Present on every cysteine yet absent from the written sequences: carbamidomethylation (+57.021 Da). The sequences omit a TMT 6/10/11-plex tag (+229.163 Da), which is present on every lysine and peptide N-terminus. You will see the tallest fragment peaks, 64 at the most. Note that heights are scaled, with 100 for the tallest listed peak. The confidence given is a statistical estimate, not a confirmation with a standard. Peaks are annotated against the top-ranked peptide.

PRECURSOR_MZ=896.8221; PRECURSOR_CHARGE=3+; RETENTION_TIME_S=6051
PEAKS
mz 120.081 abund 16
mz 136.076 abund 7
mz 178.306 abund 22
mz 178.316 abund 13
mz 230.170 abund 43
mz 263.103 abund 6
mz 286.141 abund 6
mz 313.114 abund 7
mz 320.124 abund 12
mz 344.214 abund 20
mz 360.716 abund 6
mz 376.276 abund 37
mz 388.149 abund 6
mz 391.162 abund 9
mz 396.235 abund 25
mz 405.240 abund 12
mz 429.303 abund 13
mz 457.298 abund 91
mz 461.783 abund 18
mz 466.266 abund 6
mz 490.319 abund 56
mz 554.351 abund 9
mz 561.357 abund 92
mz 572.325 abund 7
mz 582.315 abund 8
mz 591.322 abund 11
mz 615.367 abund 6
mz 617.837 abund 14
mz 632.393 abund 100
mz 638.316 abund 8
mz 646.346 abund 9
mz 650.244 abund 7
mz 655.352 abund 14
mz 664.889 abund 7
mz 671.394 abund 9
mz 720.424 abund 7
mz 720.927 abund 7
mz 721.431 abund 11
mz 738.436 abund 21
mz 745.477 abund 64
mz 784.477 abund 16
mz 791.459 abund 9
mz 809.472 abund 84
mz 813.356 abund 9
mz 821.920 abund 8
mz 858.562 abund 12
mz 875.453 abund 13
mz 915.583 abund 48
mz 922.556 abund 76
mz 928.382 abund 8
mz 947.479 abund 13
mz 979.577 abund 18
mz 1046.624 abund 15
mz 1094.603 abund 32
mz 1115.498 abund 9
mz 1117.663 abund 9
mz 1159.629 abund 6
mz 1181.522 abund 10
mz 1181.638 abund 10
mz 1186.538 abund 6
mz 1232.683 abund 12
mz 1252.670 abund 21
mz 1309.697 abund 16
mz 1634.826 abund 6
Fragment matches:
| m/z | ion |
|---|---|
| 376.276 | y1 |
| 490.319 | y2 |
| 561.357 | y3 |
| 632.393 | y4 |
| 745.477 | y5 |
| 858.562 | y6 |
| 915.583 | y7 |
| 1046.624 | y8 |
| 1117.663 | y9 |
| 1232.683 | y10 |
| 344.214 | b1 |
| 457.298 | b2 |
| 554.351 | b3 |
| 738.436 | b5 |
| 809.472 | b6 |
| 922.556 | b7 |
| 979.577 | b8 |
| 1094.603 | b9 |
| 1181.638 | b10 |
| 1252.670 | b11 |
| 1309.697 | b12 |
| 615.367 | y4-NH3 |
| 720.424 | b5-H2O |
| 791.459 | b6-H2O |
| 429.303 | a2 |
| 263.103 | int FD |
| 286.141 | int IGD |
| 320.124 | int GFD |
| 391.162 | int AGFD |
| 466.266 | int PPSAI |
| 120.081 | F immonium |
| 230.170 | tag ion |
Top hit: NLPPSAIGDSAGFDAMGLLAANK (confidence 0.99)
Precursor error: +3.2 ppm
Bond coverage: 21 of 22
Precursor neutral mass: 2687.444 Da
Order not shown by the fragments: P4-S5

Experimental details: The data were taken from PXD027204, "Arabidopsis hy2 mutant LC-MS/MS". The material is from Arabidopsis thaliana. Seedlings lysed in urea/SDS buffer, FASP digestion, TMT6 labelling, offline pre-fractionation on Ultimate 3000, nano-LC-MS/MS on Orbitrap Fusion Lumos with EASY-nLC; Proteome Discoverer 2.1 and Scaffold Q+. Conditions of this sample: strain: Col-4; material: seedlings; genotype: wild type; medium: half-strength Murashige and Skoog, 1% sucrose, agar; fraction: 5. Digestion of the proteins employed trypsin. The instrument in this experiment was Orbitrap Fusion Lumos; ions were fragmented by HCD.